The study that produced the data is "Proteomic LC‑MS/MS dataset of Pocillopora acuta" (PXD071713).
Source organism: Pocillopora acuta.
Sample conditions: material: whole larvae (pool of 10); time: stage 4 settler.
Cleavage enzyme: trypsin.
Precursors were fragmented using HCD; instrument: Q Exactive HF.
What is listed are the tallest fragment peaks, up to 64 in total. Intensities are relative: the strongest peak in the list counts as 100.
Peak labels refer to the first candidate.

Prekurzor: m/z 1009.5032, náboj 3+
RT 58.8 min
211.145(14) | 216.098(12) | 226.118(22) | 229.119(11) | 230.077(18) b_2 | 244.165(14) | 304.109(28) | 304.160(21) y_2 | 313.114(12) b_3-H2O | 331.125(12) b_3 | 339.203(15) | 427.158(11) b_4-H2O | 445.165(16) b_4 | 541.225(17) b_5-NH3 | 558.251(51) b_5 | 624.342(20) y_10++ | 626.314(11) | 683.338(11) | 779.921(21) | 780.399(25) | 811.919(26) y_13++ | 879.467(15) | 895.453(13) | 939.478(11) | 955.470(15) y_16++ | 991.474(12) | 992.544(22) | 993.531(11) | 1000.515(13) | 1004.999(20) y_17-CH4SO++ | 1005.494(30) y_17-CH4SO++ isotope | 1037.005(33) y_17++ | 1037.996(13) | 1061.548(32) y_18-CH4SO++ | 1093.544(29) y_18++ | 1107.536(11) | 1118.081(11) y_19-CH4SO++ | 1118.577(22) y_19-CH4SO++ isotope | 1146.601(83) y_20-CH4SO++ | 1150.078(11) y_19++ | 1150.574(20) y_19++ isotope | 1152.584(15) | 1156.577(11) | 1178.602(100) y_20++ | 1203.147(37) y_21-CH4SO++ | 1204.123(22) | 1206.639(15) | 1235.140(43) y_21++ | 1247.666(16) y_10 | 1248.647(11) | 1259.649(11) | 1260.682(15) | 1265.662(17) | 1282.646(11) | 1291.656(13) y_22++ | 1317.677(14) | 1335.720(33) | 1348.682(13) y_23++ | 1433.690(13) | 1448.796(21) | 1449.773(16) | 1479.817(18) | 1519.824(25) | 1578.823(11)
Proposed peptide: NDTNLIGLLYTADLM[+15.9949]DLIGFDRIEER, 90%
Mods: oxidation on M15
Molecular formula: C132H212N34O45S
Theoretical neutral mass: 3025.5067 Da
Mass error: -6.2 ppm
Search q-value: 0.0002
Protein match: Aminotransferase class V domain-containing protein (PMEA_00034524, A0AAU9Y284)